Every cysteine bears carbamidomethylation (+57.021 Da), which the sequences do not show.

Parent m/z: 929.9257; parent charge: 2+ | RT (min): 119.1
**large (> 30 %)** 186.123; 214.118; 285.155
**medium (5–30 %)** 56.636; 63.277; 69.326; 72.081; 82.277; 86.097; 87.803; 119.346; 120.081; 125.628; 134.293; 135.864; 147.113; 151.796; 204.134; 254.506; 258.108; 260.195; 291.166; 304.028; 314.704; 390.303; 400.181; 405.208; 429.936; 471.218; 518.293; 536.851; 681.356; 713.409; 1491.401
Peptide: NVADAFNMEWYLNSGK - secure, 99%
Chemical formula: C83H119N21O26S
Calculated mass: 1857.8356 Da
Mass error: +0.7 ppm
Cleavages seen: 10 of 15
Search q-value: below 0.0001
Taxon: Cryptococcus neoformans
Explained peaks:
ion	m/z
y1	147.113
y2	204.134
y3	291.166
y4	405.208
y5	518.293
y6	681.356
b2	214.118
b3	285.155
b4	400.181
b5	471.218
a2	186.123
internal ADA	258.108
imm(V)	72.081
imm(L/I)	86.097
imm(F)	120.081

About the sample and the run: Material from Cryptococcus neoformans VNI was analysed. Experimental condition: strain: clinical isolate 2807 (VNI); material: cytoplasmic protein extract of yeast cells; medium: minimal medium. Cleavage enzyme: trypsin. What were the spectra measured on? Q Exactive HF.